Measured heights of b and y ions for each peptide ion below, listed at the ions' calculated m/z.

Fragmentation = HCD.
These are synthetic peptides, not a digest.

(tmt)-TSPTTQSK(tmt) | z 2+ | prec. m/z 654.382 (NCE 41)
    331.218: 69 "b(1)"
    376.276: 32 "y(1)"
    418.250: 67 "b(2)"
    463.308: 57 "y(2)"
    591.366: 43 "y(3)"
    616.350: 23 "b(4)"
    692.414: 33 "y(4)"
    717.398: 24 "b(5)"
    793.462: 12 "y(5)"
    845.457: 31 "b(6)"
    890.514: 100 "y(6)"
    977.547: 47 "y(7)"

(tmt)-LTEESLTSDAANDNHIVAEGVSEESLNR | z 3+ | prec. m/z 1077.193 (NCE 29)
    175.119: 10 "y(1)"
    343.254: 16 "b(1)"
    489.278: 9 "y(4)"
    573.345: 3 "b(3)"
    618.321: 8 "y(5)"
    702.387: 9 "b(4)"
    747.363: 7 "y(6)"
    770.392: 7 "y(14)(2+)"
    789.419: 9 "b(5)"
    834.395: 15 "y(7)"
    902.503: 16 "b(6)"
    914.432: 64 "b(15)(2+)"
    933.464: 7 "y(8)"
    970.974: 22 "b(16)(2+)"
    990.485: 36 "y(9)"
    1003.551: 11 "b(7)"
    1012.985: 15 "y(19)(2+)"
    1020.508: 26 "b(17)(2+)"
    1119.528: 24 "y(10)"
    1120.548: 20 "b(19)(2+)"
    1190.565: 67 "y(11)"
    1205.610: 27 "b(9)"
    1276.647: 11 "b(10)"
    1289.633: 100 "y(12)"
    1347.684: 15 "b(11)"
    1402.717: 34 "y(13)"
    1461.727: 6 "b(12)"
    1539.776: 6 "y(14)"
    1576.754: 11 "b(13)"
    1690.797: 21 "b(14)"

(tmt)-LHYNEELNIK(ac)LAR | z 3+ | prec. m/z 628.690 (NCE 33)
    175.119: 15 "y(1)"
    240.660: 12 "b(2)(2+)"
    246.156: 10 "y(2)"
    265.176: 2 "y(4)(2+)"
    321.719: 4 "y(5)(2+)"
    322.192: 12 "b(3)(2+)"
    343.254: 17 "b(1)"
    359.240: 22 "y(3)"
    379.213: 59 "b(4)(2+)"
    443.735: 73 "b(5)(2+)"
    480.313: 66 "b(2)"
    508.256: 100 "b(6)(2+)"
    529.346: 57 "y(4)"
    564.798: 21 "b(7)(2+)"
    621.819: 22 "b(8)(2+)"
    642.430: 31 "y(5)"
    643.377: 17 "b(3)"
    678.361: 3 "b(9)(2+)"
    756.473: 57 "y(6)"
    869.557: 30 "y(7)"
    886.462: 4 "b(5)"
    998.599: 12 "y(8)"
    1015.505: 10 "b(6)"
    1127.642: 8 "y(9)"
    1241.685: 6 "y(10)"

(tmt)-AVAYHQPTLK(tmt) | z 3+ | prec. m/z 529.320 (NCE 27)
    344.234: 17 "y(4)(2+)"
    376.276: 9 "y(1)"
    386.221: 29 "b(5)(2+)"
    408.263: 3 "y(5)(2+)"
    450.250: 100 "b(6)(2+)"
    471.313: 3 "b(3)"
    476.793: 2 "y(6)(2+)"
    489.360: 6 "y(2)"
    498.777: 1 "b(7)(2+)"
    549.301: 2 "b(8)(2+)"
    590.407: 5 "y(3)"
    634.376: 14 "b(4)"
    687.460: 62 "y(4)"
    771.435: 12 "b(5)"
    815.519: 2 "y(5)"
    899.494: 4 "b(6)"

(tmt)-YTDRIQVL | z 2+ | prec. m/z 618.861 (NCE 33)
    132.102: 16 "y(1)"
    231.170: 29 "y(2)"
    383.208: 53 "b(4)(2+)"
    393.234: 50 "b(1)"
    439.750: 16 "b(5)(2+)"
    494.281: 13 "b(2)"
    503.780: 89 "b(6)(2+)"
    553.314: 89 "b(7)(2+)"
    609.308: 100 "b(3)"
    628.414: 84 "y(5)"
    743.441: 13 "y(6)"
    844.489: 37 "y(7)"
    878.493: 11 "b(5)"
    1006.552: 13 "b(6)"

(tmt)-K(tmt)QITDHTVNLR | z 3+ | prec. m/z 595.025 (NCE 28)
    175.119: 47 "y(1)"
    288.203: 7 "y(2)"
    294.218: 9 "b(1)(2+)"
    358.247: 32 "b(2)(2+)"
    370.214: 4 "y(6)(2+)"
    402.246: 4 "y(3)"
    414.789: 14 "b(3)(2+)"
    465.313: 9 "b(4)(2+)"
    501.314: 13 "y(4)"
    522.826: 100 "b(5)(2+)"
    587.428: 5 "b(1)"
    591.356: 18 "b(6)(2+)"
    602.362: 19 "y(5)"
    641.880: 13 "b(7)(2+)"
    691.414: 7 "b(8)(2+)"
    715.487: 4 "b(2)"
    739.421: 69 "y(6)"
    748.435: 13 "b(9)(2+)"
    804.977: 16 "b(10)(2+)"
    854.448: 10 "y(7)"
    955.496: 20 "y(8)"
    1044.645: 8 "b(5)"
    1068.580: 7 "y(9)"
    1196.638: 8 "y(10)"